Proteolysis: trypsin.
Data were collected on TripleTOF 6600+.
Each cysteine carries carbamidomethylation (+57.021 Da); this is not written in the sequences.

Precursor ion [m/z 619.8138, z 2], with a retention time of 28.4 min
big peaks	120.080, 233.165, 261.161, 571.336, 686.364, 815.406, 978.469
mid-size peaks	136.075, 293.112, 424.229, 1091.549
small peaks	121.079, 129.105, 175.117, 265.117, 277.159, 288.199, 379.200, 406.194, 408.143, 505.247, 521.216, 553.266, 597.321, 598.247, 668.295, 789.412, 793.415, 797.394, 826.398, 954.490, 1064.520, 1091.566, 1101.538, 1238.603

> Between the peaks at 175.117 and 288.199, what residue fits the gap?
Peak-to-peak difference 113.082; matches leucine or isoleucine (L/I), residue mass 113.084.

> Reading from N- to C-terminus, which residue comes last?
R = arginine.

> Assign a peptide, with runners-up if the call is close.
FLYEDPWIR - confident

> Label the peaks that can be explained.
imm(F) (120.080), imm(Y) (136.075), y1+ (175.117), a2+ (233.165), b2+ (261.161), int. YE-CO (265.117), y2+ (288.199), int. YE (293.112), int. YED (408.143), b3+ (424.229), b4+ (553.266), y4+ (571.336), b5+ (668.295), y5+ (686.364), y6-H2O+ (797.394), y6+ (815.406), y7+ (978.469), b8+ (1064.520), y8+ (1091.549)

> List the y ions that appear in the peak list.
y1, y2, y4, y5, y6, y7 and y8.

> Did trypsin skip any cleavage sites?
No site was missed.

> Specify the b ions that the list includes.
b2, b3, b4, b5 and b8.